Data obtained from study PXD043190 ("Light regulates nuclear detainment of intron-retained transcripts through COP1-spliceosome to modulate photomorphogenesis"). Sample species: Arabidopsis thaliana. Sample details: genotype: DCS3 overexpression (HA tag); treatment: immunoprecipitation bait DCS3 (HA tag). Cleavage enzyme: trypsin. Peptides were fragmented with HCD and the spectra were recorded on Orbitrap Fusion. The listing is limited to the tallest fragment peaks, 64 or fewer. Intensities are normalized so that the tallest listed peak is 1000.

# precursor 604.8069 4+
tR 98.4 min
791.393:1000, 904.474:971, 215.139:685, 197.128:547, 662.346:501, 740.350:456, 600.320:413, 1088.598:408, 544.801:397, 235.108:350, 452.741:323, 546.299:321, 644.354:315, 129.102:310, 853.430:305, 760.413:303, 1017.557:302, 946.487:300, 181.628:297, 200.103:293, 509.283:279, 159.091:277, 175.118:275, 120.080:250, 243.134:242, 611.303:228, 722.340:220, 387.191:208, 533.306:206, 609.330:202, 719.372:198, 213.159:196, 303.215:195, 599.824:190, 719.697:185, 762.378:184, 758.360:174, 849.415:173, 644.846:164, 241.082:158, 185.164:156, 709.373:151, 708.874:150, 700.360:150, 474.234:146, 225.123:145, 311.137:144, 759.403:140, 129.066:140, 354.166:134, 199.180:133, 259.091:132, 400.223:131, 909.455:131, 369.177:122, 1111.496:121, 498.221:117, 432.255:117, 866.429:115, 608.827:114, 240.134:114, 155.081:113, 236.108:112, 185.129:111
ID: EIEEKELEEAQALLEETEKR, very high, 99%
Molecular formula: C102H170N26O41 | Monoisotopic mass: 2415.2017 Da | Precursor mass error: -1.3 ppm | Share of listed intensity explained: 60% | Bonds covered: 14 of 19
Identified fragments:
y(1)	175.118
y(2)	303.215
y(3)	432.255
y(4)	533.306
y(5)	662.346
y(6)	791.393
y(7)	904.474
y(7)(2+)	452.741
y(8)	1017.557
y(8)(2+)	509.283
y(9)	1088.598
y(9)(2+)	544.801
y(10)(2+)	608.827
y(11)(2+)	644.354
y(12)(2+)	708.874
b(2)	243.134
b(6)	758.360
y(6)-H2O(2+)	387.191
y(10)-H2O(2+)	599.824
y(10)-NH3(2+)	600.320
y(12)-NH3(2+)	700.360
b(2)-H2O	225.123
b(3)-H2O	354.166
b(5)-H2O	611.303
b(6)-H2O	740.350
b(7)-H2O	853.430
a(2)	215.139
internal AL	185.129
internal AQ	200.103
internal EE-H2O	241.082
internal EE	259.091
y(12)(2+) M+1	709.373